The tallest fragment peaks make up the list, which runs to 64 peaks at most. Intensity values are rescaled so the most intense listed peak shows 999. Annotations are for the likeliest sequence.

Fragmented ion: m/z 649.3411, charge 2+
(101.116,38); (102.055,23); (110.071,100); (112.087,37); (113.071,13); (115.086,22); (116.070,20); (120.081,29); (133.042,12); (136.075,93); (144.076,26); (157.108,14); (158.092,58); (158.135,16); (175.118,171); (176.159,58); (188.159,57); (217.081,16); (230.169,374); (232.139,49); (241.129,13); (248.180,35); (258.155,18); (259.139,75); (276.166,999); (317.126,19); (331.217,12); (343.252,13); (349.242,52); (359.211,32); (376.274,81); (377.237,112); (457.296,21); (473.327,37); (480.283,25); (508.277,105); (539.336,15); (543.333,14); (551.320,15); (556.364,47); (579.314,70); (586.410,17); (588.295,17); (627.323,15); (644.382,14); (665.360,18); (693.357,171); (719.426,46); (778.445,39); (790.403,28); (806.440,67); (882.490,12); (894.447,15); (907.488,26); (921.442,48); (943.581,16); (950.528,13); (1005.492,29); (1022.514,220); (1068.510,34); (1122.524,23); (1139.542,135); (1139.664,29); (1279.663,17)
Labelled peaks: 112.09: immonium R-NH3, 120.08: immonium F, 157.11: y1-H2O, 158.09: y1-NH3, 175.12: y1, 217.08: internal TD, 230.17: cleaved tag, 258.16: y2-H2O, 259.14: y2-NH3, 276.17: y2, 317.13: internal MAN, 349.24: a1, 377.24: b1, 480.28: a2, 508.28: b2, 551.32: a3, 579.31: b3, 588.30: y5-NH3, 665.36: a4, 693.36: b4, 778.45: a5, 790.40: y7, 806.44: b5, 907.49: b6, 921.44: y8, 1005.49: b7-NH3, 1022.51: b7
Top hit: (+229.16)-FMANLTDTR
Confidence: 99%
Chemical formula: C53[13C]4H93N14[15N]O17S
Theoretical neutral mass: 1296.6699 Da
Cleavages seen: 8 of 8
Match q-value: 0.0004
Observed mass: 1296.668 Da
Residues the ladder does not order: none

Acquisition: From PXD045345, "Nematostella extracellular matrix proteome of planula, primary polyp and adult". Sample origin: Nematostella vectensis. Recorded for this sample: material: decellularized mesoglea (extracellular matrix). The protease used was trypsin. The instrument was Q Exactive.